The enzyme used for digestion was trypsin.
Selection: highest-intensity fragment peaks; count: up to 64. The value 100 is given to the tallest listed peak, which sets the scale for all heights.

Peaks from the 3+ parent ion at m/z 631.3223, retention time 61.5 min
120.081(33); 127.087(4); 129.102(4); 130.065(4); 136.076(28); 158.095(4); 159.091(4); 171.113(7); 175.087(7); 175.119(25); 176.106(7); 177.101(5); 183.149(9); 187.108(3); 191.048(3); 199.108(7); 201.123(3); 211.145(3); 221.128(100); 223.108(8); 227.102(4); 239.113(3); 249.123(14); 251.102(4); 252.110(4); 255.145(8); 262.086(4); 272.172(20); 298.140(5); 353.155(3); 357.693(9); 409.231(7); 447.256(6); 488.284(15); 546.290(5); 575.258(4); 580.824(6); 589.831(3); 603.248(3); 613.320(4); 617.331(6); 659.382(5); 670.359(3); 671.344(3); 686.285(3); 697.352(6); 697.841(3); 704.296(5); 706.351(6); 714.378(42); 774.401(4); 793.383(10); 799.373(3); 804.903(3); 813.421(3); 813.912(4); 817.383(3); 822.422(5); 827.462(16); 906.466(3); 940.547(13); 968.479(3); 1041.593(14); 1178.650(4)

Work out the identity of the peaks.
a2 at 221.128; y6 at 714.378; imm. F at 120.081; imm. Y at 136.076; y1 at 175.119; y7 at 827.462; y4 at 488.284; y9 at 1041.593; b2 at 249.123; y8 at 940.547; y6++ at 357.693; int LP-CO at 183.149; int SY-CO at 223.108; int PE-CO at 199.108; y6-NH3 at 697.352; y5 at 617.331; y10-H2O++ at 580.824; y14++ at 822.422; int PEA at 298.140; int NH at 252.110; y14-NH3++ at 813.912; int PE at 227.102; y10 at 1178.650; int SY at 251.102; int LP at 211.145; int TNH at 353.155; y14-H2O++ at 813.421; int HT at 239.113; y10++ at 589.831

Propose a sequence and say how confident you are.
1) TFSYTNHTILPEALER [0.99]

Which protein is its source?
Alpha-1,4 glucan phosphorylase (PTSG_08531, F2UJY5, Salpingoeca rosetta), residues 414 to 429.

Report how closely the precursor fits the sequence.
From the calculated m/z, 631.3231, an error of -1.3 ppm follows.